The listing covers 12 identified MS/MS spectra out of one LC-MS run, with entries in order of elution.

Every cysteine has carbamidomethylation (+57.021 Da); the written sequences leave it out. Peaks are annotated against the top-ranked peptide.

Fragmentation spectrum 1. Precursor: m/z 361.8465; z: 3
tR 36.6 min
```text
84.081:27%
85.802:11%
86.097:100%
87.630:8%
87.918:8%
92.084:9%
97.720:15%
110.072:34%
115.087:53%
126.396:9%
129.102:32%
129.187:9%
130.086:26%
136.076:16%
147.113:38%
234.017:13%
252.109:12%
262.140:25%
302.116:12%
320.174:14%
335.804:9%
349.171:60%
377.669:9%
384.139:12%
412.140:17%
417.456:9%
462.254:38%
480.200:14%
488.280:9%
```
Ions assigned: y1 147.113 | y2 262.140 | y3 349.171 | y4 462.254 | b3 252.109 | b4 412.140 | y1-18 129.102 | y1-17 130.086 | K-17 immonium 84.081 | L/I immonium 86.097 | H immonium 110.072
Call: GGHCPLLSDK
Probability correct: 99%
Formula: C45H74N14O15S
Cleavages seen: 6 of 9
From protein: Uncharacterized protein (CHLRE_14g614950v5, A0A2K3CXL0)
Species: Chlamydomonas reinhardtii

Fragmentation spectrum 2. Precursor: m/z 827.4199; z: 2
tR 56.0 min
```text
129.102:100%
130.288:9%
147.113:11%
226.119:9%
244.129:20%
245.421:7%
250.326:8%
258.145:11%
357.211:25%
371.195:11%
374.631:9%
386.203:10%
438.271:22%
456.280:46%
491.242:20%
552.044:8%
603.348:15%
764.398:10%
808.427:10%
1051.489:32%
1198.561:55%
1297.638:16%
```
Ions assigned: y1 147.113 | y4 491.242 | y10 1051.489 | y11 1198.561 | y12 1297.638 | b3 357.211 | b4 456.280 | b5 603.348 | y1-18 129.102 | y2-17 258.145 | y3-18 386.203 | b4-18 438.271 | int. DK 244.129
Call: LDKVFGTATTESEQK
Probability correct: 90%
Formula: C71H116N18O27
Cleavages seen: 5 of 14
From protein: Large ribosomal subunit protein uL4 C-terminal domain-containing protein (CHLRE_09g397697v5, A8J0I0)
Species: Chlamydomonas reinhardtii

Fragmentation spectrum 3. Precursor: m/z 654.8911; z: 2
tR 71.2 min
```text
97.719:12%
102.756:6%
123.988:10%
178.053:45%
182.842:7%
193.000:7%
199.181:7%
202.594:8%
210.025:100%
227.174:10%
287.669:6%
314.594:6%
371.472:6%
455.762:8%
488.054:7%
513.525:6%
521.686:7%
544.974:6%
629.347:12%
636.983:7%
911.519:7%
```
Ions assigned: y6 629.347 | y9^2 455.762 | b2 227.174 | a2 199.181
Call: LLATPALPGSGRR
Probability correct: 90%
Formula: C57H101N19O16
Cleavages seen: 3 of 12
From protein: Uncharacterized protein (CHLRE_16g650700v5, A0A2K3CST5)
Species: Chlamydomonas reinhardtii

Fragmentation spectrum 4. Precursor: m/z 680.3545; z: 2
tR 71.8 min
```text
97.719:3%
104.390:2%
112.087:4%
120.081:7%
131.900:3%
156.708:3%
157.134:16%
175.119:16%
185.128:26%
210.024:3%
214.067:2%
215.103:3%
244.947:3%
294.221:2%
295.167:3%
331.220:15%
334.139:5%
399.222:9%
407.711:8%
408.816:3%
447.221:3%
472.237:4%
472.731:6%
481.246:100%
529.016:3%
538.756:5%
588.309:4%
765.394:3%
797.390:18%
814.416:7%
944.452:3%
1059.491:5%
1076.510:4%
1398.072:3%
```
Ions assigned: y1 175.119 | y2 331.220 | y6 814.416 | y6^2 407.711 | y7^2 481.246 | y8 1076.510 | y8^2 538.756 | b2 185.128 | b4 399.222 | y6-17 797.390 | y7-17 944.452 | y7-18^2 472.237 | y7-17^2 472.731 | y8-17 1059.491 | a2 157.134 | int. VD 215.103 | R-17 immonium 112.087 | F immonium 120.081
Call: ALVDFPEQERR
Probability correct: 99%
Formula: C59H94N18O19
Cleavages seen: 6 of 10
From protein: Large ribosomal subunit protein eL14 domain-containing protein (CHLRE_17g701200v5, A8IQE3)
Species: Chlamydomonas reinhardtii

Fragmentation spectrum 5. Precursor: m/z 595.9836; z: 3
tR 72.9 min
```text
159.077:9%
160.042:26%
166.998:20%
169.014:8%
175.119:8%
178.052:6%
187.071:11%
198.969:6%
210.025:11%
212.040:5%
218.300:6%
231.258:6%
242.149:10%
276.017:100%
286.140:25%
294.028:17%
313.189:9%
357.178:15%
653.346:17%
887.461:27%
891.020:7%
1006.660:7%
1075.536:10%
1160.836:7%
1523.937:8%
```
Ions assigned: y1 175.119 | y6 653.346 | y8 887.461 | y10 1075.536 | b2 187.071 | b3 286.140 | b4 357.178 | a2 159.077 | int. ALQ 313.189
Call: ADVALQLSTPHGGHINR
Probability correct: 90%
Formula: C76H124N26O24
Cleavages seen: 7 of 16
From protein: Uncharacterized protein (CHLRE_03g179901v5, A0A2K3DXQ3)
Species: Chlamydomonas reinhardtii

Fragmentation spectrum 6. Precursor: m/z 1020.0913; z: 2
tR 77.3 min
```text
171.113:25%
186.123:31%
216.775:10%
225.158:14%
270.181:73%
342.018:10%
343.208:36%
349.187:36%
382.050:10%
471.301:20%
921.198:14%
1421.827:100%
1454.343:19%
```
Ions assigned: y3 343.208 | y4 471.301 | y13 1421.827 | b2 171.113 | b3 270.181 | int. GK 186.123 | int. YGK 349.187
Call: GIVYGKPVNQGITQLKPAR
Probability correct: 90%
Formula: C92H155N27O25
Cleavages seen: 5 of 18
From protein: Ribosomal protein L15 (CHLRE_02g091100v5, A0A2K3E189)
Species: Chlamydomonas reinhardtii

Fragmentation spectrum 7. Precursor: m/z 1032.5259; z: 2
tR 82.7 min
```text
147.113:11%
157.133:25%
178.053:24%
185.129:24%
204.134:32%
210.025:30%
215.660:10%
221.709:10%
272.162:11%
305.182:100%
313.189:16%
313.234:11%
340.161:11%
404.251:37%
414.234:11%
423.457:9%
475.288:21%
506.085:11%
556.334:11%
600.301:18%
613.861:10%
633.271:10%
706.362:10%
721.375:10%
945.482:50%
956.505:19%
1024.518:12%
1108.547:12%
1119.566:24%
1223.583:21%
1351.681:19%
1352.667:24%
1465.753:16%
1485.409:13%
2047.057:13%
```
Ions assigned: y1 147.113 | y2 204.134 | y3 305.182 | y4 404.251 | y5 475.288 | y9 945.482 | y10 1108.547 | y11 1223.583 | y12 1351.681 | b2 185.129 | b3 313.189 | b4 414.234 | b6 600.301 | b9 956.505 | b10 1119.566 | a2 157.133 | int. AVT 272.162 | int. PQN 340.161
Call: ALQTGELKDYPQNMAVTGK
Probability correct: 99%
Formula: C89H146N24O30S
Cleavages seen: 13 of 18
From protein: Uncharacterized protein (CHLRE_03g193550v5, A8IWI1)
Species: Chlamydomonas reinhardtii

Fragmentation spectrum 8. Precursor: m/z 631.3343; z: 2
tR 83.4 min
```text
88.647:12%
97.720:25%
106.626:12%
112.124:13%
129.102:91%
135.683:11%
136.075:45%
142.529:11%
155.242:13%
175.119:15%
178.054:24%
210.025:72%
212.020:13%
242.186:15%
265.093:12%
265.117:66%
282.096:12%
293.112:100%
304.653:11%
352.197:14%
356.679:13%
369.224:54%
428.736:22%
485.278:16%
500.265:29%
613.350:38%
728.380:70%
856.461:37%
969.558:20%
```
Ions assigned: y1 175.119 | y3 369.224 | y4 500.265 | y5 613.350 | y6 728.380 | y7 856.461 | y7^2 428.736 | y8 969.558 | y8^2 485.278 | b2 293.112 | y3-17 352.197 | a2 265.117 | int. IK 242.186 | Y immonium 136.075
Call: YEIKDIMPPR
Probability correct: 99%
Formula: C57H92N14O16S
Cleavages seen: 7 of 9
From protein: Band 7 domain-containing protein (CHLRE_19g750847v5, A0A2K3CNF3)
Species: Chlamydomonas reinhardtii

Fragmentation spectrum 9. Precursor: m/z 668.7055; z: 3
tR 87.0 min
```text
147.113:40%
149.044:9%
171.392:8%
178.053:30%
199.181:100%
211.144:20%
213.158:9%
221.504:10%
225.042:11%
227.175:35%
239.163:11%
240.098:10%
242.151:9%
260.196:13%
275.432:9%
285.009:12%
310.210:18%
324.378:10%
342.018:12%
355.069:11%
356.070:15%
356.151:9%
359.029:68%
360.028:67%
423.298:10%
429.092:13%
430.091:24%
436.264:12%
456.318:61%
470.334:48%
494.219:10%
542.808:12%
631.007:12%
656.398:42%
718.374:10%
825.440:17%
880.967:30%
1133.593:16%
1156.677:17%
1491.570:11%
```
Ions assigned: y1 147.113 | y2 260.196 | y4 470.334 | y6 656.398 | y8^2 436.264 | y15^2 825.440 | y17^3 631.007 | b2 227.175 | b10 1133.593 | a2 199.181 | int. PL 211.144 | int. LQ 242.151
Call: LLQSYKDLGDSKGEPLLK
Probability correct: 90%
Formula: C90H150N22O29
Cleavages seen: 8 of 17

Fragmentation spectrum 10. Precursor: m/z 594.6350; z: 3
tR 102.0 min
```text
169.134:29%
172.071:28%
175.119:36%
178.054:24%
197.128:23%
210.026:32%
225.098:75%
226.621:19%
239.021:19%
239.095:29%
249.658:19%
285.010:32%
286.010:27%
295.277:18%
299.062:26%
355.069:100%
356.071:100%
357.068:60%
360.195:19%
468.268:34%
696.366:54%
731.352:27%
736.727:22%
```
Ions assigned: y1 175.119 | y4 468.268 | y6 696.366 | b2 225.098 | b6 731.352 | int. PVY 360.195
Call: SHPVYFIGNAPMGHVR
Probability correct: 90%
Formula: C81H120N24O20S
Cleavages seen: 5 of 15
From protein: Uncharacterized protein (CHLRE_03g193550v5, A8IWI1)
Species: Chlamydomonas reinhardtii

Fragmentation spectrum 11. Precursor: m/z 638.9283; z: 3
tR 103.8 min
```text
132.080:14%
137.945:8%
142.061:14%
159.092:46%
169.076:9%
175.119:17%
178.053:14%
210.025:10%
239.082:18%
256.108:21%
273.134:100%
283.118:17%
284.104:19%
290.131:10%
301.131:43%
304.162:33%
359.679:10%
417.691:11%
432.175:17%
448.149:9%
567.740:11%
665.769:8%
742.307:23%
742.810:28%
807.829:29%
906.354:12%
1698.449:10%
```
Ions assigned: y1 175.119 | y2 304.162 | y5^2 359.679 | y9^2 567.740 | y11^2 742.307 | y12^2 807.829 | b2 301.131 | b3 432.175 | b2-18 283.118 | b2-17 284.104 | a2 273.134 | W immonium 159.092 | y11^2 13C 742.810
Call: NWMWYDADDEREER
Probability correct: 90%
Formula: C82H111N23O29S
Cleavages seen: 6 of 13
From protein: Mitochondrial ribosomal protein L22 (CHLRE_05g242950v5, A0A2K3DSG6)
Species: Chlamydomonas reinhardtii

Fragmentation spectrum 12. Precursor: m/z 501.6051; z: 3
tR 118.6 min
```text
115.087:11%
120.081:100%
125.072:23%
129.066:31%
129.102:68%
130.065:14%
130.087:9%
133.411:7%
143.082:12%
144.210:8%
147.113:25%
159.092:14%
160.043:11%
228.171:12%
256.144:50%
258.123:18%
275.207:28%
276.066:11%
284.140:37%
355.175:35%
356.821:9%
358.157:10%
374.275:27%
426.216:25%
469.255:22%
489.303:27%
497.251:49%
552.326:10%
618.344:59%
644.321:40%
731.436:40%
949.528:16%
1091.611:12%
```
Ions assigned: y1 147.113 | y2 275.207 | y3 374.275 | y4 489.303 | y5 618.344 | y6 731.436 | y8 949.528 | y10 1091.611 | b2 129.066 | y1-18 129.102 | y1-17 130.087 | int. AA-28 115.087 | int. AA 143.082 | int. VK 228.171 | int. PW-28 256.144 | int. WA 258.123 | int. PW 284.140 | int. APW 355.175 | int. APWA 426.216 | int. PWAAA 497.251 | int. PWAAAF 644.321 | F immonium 120.081 | W immonium 159.092
Call: GAPWAAAFLEDVKK
Probability correct: 99%
Formula: C71H107N17O19
Cleavages seen: 9 of 13
From protein: Uncharacterized protein (CHLRE_13g581600v5, A8HTX7)
Species: Chlamydomonas reinhardtii

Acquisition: The material is from Chlamydomonas reinhardtii. The study characterises the mitochondrial ribosome of the green alga Chlamydomonas reinhardtii by biochemistry, cryo-EM, cryo-ET and amiRNA knockdowns. Mitoribosomes were isolated from purified mitochondria by sucrose density gradients, and gradient fractions were analysed by nanoLC-MS/MS to identify their protein composition. Only one run is deposited here. Digestion enzyme: trypsin. MS/MS acquired on Q Exactive.